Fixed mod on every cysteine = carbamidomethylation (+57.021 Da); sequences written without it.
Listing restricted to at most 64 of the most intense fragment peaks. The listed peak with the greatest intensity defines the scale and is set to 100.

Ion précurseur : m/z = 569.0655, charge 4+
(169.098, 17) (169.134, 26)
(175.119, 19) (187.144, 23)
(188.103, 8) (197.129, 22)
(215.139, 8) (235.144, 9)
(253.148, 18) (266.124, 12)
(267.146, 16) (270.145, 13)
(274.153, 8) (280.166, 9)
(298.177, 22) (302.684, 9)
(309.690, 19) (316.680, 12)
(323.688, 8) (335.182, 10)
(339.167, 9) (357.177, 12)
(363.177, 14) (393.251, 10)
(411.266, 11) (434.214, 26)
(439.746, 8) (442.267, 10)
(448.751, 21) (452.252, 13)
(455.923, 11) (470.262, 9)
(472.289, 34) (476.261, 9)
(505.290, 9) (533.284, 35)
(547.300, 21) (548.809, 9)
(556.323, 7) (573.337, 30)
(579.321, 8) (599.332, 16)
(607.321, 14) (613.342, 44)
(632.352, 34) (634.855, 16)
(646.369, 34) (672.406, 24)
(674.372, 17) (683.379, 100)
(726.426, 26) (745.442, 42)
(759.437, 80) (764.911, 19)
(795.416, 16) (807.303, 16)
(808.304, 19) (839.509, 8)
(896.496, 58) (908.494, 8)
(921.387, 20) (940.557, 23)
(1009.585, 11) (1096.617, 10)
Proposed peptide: LPAGHAVVYPATSLHSVTPVTR, probability 0.99
Formula: C103H165N29O29 | Precursor error: +0.0 ppm | Explained intensity: 68% | Cleavages seen: 15 of 21 | Species: Paracoccus denitrificans | Measured neutral mass: 2272.233 Da | Order not fixed by the main ion series: L1-H5, P19-T21
Matched peaks:
169.098,int. PA
169.134,int. PV-CO
175.119,y1+
197.129,int. PV
266.124,int. AGH
270.145,int. PAT
274.153,b6++
280.166,int. VTP-H2O
298.177,int. VTP
323.688,b7++
357.177,int. PATS
363.177,int. PAGH
434.214,int. PAGHA
439.746,y8-H2O++
448.751,y8++
455.923,y13+++
470.262,int. PATSL
472.289,y4+
476.261,b5+
505.290,y9++
533.284,int. PAGHAV
547.300,b6+
548.809,y10++
573.337,y5+
599.332,y11++
607.321,int. PATSLH
634.855,y12++
646.369,b7+
672.406,y6+
674.372,y13-H2O++
683.379,y13++
745.442,b8+
759.437,y7+
764.911,y14++
896.496,y8+
908.494,b9+
1009.585,y9+
1096.617,y10+

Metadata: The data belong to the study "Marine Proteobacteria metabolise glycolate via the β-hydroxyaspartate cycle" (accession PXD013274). Sampled organism(s): Paracoccus denitrificans PD1222. Sample details: strain: PD1222; material: cells; time: mid-exponential phase; extract: SDS lysate, tryptic peptides (SP3). Protease used: trypsin. Mass spectrometer used: Q Exactive.